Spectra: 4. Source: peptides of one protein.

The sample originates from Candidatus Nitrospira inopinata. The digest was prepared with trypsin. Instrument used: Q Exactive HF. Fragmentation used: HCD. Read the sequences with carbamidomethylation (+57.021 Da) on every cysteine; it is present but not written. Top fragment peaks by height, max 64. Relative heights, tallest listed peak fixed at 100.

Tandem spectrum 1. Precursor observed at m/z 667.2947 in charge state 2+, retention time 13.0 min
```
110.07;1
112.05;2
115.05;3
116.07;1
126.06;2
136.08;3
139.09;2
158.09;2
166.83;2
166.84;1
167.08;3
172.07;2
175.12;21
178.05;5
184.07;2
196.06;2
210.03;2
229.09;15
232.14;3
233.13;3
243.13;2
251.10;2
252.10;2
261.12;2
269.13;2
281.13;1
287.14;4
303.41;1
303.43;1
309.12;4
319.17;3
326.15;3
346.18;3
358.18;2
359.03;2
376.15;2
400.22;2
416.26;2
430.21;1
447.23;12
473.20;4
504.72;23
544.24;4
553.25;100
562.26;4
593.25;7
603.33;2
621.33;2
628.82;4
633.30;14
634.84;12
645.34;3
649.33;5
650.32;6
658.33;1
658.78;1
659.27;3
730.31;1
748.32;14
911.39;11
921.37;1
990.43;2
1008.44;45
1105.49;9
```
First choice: GGNPPYDADQSGR 0.99
Annotated peaks: b2 115.05; immonium Y 136.08; y1-NH3 158.09; internal GN 172.07; y1 175.12; b3 229.09; y2 232.14; internal PY-CO 233.13; internal PY 261.12; internal GNP 269.13; b4-NH3 309.12; y3 319.17; b4 326.15; internal PPY 358.18; internal PYD 376.15; y4-NH3 430.21; y4 447.23; internal PPYD 473.20; y9^2+ 504.72; y5-H2O 544.24; y10^2+ 553.25; y5 562.26; y6 633.30; precursor-NH3^2+ 658.78; internal PPYDAD 659.27; y7-H2O 730.31; y7 748.32; y8 911.39; y9-H2O 990.43; y9 1008.44; y10 1105.49

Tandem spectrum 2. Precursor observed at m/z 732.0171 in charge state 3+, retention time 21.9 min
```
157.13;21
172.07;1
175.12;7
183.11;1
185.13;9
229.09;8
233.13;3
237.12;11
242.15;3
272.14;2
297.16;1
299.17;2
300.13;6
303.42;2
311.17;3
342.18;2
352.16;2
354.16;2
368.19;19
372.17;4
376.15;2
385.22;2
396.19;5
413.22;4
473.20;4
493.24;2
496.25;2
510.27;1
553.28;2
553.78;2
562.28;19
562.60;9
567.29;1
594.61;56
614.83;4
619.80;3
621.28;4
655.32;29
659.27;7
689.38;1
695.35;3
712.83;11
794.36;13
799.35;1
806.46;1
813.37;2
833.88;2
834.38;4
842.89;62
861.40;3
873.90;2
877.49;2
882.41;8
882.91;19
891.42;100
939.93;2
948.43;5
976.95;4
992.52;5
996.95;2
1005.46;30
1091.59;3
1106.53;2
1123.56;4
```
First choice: ALGGNPPYDADQSGRQAYSAR 0.99
Annotated peaks: a2 157.13; internal GN 172.07; y1 175.12; b2 185.13; internal GGN 229.09; b3 242.15; b4 299.17; internal LGGN 342.18; internal PYD 376.15; a5 385.22; b5-NH3 396.19; b5 413.22; internal PPYD 473.20; b6-NH3 493.24; y4 496.25; b6 510.27; y10-H2O^2+ 553.28; y10-NH3^2+ 553.78; y10^2+ 562.28; y5 567.29; y11^2+ 619.80; y12^2+ 655.32; internal PPYDAD 659.27; y6 695.35; y13^2+ 712.83; y14^2+ 794.36; y15-H2O^2+ 833.88; y15-NH3^2+ 834.38; y15^2+ 842.89; y16-H2O^2+ 882.41; y16-NH3^2+ 882.91; y16^2+ 891.42; y17-NH3^2+ 939.93; y17^2+ 948.43; y18^2+ 976.95; y19-NH3^2+ 996.95; y19^2+ 1005.46; y10-NH3 1106.53; y10 1123.56

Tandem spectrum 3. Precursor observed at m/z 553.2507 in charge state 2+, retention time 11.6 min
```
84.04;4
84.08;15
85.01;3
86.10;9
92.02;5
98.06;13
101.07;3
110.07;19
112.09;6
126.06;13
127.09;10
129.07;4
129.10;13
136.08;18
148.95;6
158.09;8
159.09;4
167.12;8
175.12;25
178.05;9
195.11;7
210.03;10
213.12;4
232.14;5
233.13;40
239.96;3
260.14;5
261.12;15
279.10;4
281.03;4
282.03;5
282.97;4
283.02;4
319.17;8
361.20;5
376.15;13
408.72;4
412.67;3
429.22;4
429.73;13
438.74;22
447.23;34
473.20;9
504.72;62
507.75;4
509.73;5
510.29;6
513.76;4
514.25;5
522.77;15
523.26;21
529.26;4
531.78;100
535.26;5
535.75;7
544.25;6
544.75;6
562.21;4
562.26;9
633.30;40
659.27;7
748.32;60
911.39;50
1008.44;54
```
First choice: PPYDADQSGR 0.99
Annotated peaks: immonium Q-NH3 84.04; immonium Q 101.07; immonium R-NH3 112.09; immonium Y 136.08; y1-NH3 158.09; a2 167.12; y1 175.12; b2 195.11; y2 232.14; internal PY-CO 233.13; internal PY 261.12; internal YD 279.10; y3 319.17; internal PYD 376.15; y4-H2O 429.22; y4 447.23; b4 473.20; y9^2+ 504.72; y5 562.26; y6 633.30; b6 659.27; y7 748.32; y8 911.39; y9 1008.44

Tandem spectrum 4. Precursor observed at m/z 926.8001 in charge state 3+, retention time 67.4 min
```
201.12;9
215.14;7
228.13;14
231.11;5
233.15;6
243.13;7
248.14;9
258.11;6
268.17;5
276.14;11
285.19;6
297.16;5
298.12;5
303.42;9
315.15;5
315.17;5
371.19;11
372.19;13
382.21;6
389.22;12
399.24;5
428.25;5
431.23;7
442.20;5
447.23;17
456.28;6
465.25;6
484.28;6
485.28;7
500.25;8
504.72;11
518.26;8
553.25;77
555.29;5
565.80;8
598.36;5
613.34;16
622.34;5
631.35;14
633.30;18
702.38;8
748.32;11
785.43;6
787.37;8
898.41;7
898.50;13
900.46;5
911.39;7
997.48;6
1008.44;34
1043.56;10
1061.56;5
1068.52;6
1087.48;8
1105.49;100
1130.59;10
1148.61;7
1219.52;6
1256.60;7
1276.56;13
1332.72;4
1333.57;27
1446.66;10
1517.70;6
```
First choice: QFILEPGLYSLALGGNPPYDADQSGR 0.99
Annotated peaks: internal SL 201.12; internal LE-CO 215.14; internal LGG 228.13; internal LE 243.13; a2 248.14; internal PGL 268.17; b2 276.14; b3-NH3 372.19; b3 389.22; internal PGLY 431.23; y4 447.23; b4-NH3 485.28; y9^2+ 504.72; internal PGLYS 518.26; y10^2+ 553.25; b5-H2O 613.34; b5 631.35; y6 633.30; y7 748.32; b7 785.43; b8 898.50; y8 911.39; y9 1008.44; b9-H2O 1043.56; b9 1061.56; y10-H2O 1087.48; y10 1105.49; b10-H2O 1130.59; b10 1148.61; y12 1276.56; b12 1332.72; y13 1333.57; y14 1446.66; y15 1517.70

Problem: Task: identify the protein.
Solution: VPLPA-CTERM sorting domain-containing protein (NITINOP_0444, A0A0S4KLV6).

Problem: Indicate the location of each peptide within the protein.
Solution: QFILEPGLYSLALGGNPPYDADQSGR (176-201), ALGGNPPYDADQSGRQAYSAR (187-207), GGNPPYDADQSGR (189-201), PPYDADQSGR (192-201).

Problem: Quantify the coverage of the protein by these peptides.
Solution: Of 241 residues, they cover 32 (13%).